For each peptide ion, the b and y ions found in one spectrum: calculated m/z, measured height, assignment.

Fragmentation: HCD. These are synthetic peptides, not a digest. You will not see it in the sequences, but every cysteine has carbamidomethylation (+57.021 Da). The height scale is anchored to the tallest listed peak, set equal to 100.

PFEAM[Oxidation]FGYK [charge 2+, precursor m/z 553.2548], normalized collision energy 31
(147.113,23) (y1)
(245.128,66) (b2)
(310.176,8) (y2)
(367.198,15) (y3)
(374.171,23) (b3)
(445.208,9) (b4)
(504.728,8) (y8^2)
(514.266,20) (y4)
(592.244,6) (b5)
(661.301,12) (y5)
(732.339,44) (y6)
(739.312,2) (b6)
(796.333,4) (b7)
(861.381,100) (y7)
(959.397,2) (b8)
(1008.450,90) (y8)

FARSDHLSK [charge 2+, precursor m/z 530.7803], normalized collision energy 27
(147.113,41) (y1)
(219.113,3) (b2)
(234.145,100) (y2)
(343.677,17) (y6^2)
(347.229,23) (y3)
(357.670,43) (b6^2)
(375.214,4) (b3)
(414.212,44) (b7^2)
(457.246,6) (y8^2)
(457.728,90) (b8^2)
(484.288,48) (y4)
(577.273,78) (b5)
(686.347,2) (y6)
(714.332,67) (b6)
(827.416,88) (b7)
(914.448,29) (b8)

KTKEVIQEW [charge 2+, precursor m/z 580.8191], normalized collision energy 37
(205.097,100) (y1)
(230.150,19) (b2)
(293.682,2) (b5^2)
(334.140,7) (y2)
(350.224,6) (b6^2)
(358.245,11) (b3)
(414.253,2) (b7^2)
(462.198,4) (y3)
(478.774,2) (b8^2)
(487.287,13) (b4)
(575.282,2) (y4)
(586.356,41) (b5)
(699.440,42) (b6)
(827.499,26) (b7)
(931.488,3) (y7)
(956.541,18) (b8)
(1032.536,2) (y8)

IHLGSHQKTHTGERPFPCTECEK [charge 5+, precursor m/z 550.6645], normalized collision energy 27
(147.113,15) (y1)
(251.150,100) (b2)
(276.155,6) (y2)
(323.177,15) (b6^2)
(364.234,17) (b3)
(380.540,14) (b10^3)
(414.223,17) (b11^3)
(436.186,17) (y3)
(462.184,18) (y7^2)
(537.569,8) (y13^3)
(565.229,23) (y4)
(570.307,25) (b10^2)
(584.244,7) (y9^2)
(609.652,27) (b16^3)
(659.637,16) (y16^3)
(666.276,50) (y5)
(695.346,15) (b18^3)
(702.323,17) (y17^3)
(755.327,46) (y12^2)
(772.043,12) (b20^3)
(796.027,15) (y20^3)
(805.851,24) (y13^2)
(826.307,11) (y6)

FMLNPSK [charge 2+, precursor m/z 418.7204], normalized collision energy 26
(147.113,4) (y1)
(234.145,3) (y2)
(279.116,20) (b2)
(331.198,41) (y3)
(345.186,2) (y6^2)
(392.200,2) (b3)
(445.241,16) (y4)
(506.243,2) (b4)
(558.325,100) (y5)
(689.365,44) (y6)

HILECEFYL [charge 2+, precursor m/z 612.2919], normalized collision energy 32
(132.102,21) (y1)
(251.150,22) (b2)
(295.165,41) (y2)
(364.234,11) (b3)
(391.679,2) (b6^2)
(493.277,22) (b4)
(653.308,19) (b5)
(782.350,100) (b6)
(929.419,64) (b7)
(1092.482,9) (b8)

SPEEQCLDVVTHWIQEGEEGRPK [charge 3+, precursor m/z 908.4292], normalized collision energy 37
(147.113,17) (y1)
(185.092,71) (b2)
(244.166,20) (y2)
(314.135,49) (b3)
(443.177,25) (b4)
(457.288,27) (y4)
(571.236,20) (b5)
(586.331,21) (y5)
(733.363,25) (y12^2)
(772.395,56) (y7)
(783.887,11) (y13^2)
(882.955,14) (y15^2)
(901.437,56) (y8)
(940.469,12) (y16^2)
(997.010,11) (y17^2)
(1029.496,76) (y9)
(1077.026,16) (y18^2)
(1142.580,100) (y10)
(1205.576,15) (y20^2)
(1328.659,72) (y11)
(1465.718,30) (y12)
(1566.766,24) (y13)
(1665.834,11) (y14)

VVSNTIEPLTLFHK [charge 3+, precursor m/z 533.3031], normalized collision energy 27
(147.113,6) (y1)
(199.144,52) (b2)
(284.172,10) (y2)
(286.176,4) (b3)
(323.190,2) (y5^2)
(428.258,33) (y7^2)
(431.240,10) (y3)
(492.779,3) (y8^2)
(501.267,20) (b5)
(544.324,8) (y4)
(549.321,6) (y9^2)
(599.845,12) (y10^2)
(614.351,6) (b6)
(645.372,21) (y5)
(656.867,9) (y11^2)
(700.383,69) (y12^2)
(743.393,6) (b7)
(749.917,14) (y13^2)
(758.456,6) (y6)
(855.509,100) (y7)
(984.551,56) (y8)
(1097.635,20) (y9)
(1198.683,10) (y10)